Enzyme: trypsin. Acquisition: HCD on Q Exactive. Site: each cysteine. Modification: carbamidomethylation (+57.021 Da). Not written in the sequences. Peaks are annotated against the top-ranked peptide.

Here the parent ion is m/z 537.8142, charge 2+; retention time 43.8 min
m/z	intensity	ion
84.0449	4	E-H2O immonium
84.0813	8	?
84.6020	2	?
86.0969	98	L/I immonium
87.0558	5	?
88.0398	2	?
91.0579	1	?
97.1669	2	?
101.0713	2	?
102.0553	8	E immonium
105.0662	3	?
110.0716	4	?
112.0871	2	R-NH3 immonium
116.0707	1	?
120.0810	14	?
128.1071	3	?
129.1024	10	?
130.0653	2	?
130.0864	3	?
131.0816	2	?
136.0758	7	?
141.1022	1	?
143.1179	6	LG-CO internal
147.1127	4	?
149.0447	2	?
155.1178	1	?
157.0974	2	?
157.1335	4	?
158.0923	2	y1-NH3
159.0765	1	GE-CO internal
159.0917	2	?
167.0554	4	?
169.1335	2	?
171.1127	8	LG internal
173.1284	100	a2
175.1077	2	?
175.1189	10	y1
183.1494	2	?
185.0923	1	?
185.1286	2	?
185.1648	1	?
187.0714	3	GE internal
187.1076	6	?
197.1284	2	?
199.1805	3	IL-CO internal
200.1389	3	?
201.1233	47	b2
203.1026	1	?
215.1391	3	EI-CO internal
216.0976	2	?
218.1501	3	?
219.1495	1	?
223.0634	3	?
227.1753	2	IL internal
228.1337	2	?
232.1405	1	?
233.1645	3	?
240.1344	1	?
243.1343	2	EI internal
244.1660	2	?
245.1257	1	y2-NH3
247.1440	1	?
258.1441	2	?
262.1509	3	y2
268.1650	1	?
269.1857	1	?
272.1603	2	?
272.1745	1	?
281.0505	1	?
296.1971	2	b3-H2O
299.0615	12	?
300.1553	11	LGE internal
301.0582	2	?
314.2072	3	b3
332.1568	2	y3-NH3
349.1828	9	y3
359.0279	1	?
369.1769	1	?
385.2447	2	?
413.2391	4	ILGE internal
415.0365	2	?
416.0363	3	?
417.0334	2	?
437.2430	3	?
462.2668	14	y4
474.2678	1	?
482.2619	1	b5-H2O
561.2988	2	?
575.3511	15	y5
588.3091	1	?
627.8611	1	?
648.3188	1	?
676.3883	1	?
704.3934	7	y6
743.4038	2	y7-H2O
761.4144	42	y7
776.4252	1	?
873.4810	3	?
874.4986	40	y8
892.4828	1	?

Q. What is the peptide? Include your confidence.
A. SILGEIISSR
Est. probability: 0.99
Other candidates: none found

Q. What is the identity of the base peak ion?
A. Identity of m/z 173.1284: a2 - the first 2 residues (SI), charge 1+, minus CO.